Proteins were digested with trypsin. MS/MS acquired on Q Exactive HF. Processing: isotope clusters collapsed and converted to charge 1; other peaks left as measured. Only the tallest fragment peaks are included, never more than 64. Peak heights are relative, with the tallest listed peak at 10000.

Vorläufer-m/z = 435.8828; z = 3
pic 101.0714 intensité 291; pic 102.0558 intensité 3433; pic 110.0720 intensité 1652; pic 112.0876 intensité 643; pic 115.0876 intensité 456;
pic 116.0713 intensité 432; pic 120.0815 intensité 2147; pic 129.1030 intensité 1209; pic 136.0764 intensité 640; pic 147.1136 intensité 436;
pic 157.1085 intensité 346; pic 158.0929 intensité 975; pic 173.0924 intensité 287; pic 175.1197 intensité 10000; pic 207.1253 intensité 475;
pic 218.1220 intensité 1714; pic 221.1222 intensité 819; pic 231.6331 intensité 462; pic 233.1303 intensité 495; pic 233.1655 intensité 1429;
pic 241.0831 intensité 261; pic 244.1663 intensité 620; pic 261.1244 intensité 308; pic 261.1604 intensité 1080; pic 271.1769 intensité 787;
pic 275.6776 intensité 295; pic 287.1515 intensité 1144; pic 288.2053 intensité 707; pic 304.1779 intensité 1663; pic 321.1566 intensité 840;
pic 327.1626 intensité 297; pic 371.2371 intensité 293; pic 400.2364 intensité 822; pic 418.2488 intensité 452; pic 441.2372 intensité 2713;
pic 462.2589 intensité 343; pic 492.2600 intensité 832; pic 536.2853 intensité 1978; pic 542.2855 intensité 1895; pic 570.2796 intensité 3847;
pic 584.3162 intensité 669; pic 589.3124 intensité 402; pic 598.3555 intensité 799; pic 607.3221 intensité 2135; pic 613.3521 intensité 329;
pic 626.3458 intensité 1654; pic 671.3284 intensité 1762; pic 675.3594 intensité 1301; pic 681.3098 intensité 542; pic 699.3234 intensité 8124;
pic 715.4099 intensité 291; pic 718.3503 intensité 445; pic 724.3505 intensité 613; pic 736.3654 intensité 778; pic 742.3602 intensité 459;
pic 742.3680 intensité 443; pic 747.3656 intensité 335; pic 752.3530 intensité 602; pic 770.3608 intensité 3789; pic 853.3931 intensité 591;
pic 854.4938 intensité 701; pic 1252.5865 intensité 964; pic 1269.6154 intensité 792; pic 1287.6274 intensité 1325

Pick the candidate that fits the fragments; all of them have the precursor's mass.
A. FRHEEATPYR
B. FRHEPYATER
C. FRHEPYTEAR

Candidate A.

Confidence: high
Identified fragments: 175.1197 (y(1)); 699.3234 (b(5)); 570.2796 (b(4)); 770.3608 (b(6)); 102.0558 (immonium E); 441.2372 (b(3)); 120.0815 (immonium F); 607.3221 (y(5)); 536.2853 (y(4)); 542.2855 (a(4)); 671.3284 (a(5)); 218.1220 (y(3)^2); 304.1779 (b(2)); 110.0720 (immonium H); 287.1515 (b(2)-NH3); 158.0929 (y(1)-NH3); 321.1566 (y(2)-NH3); 221.1222 (b(3)^2); 736.3654 (y(6)); 112.0876 (immonium R-NH3); 136.0764 (immonium Y); 752.3530 (b(6)-H2O); 853.3931 (b(7)-H2O); 681.3098 (b(5)-H2O); 233.1303 (int PY-CO); 718.3503 (y(6)-H2O); 742.3680 (a(6)); 589.3124 (y(5)-H2O); 157.1085 (y(1)-H2O); 261.1244 (int PY); 173.0924 (int AT)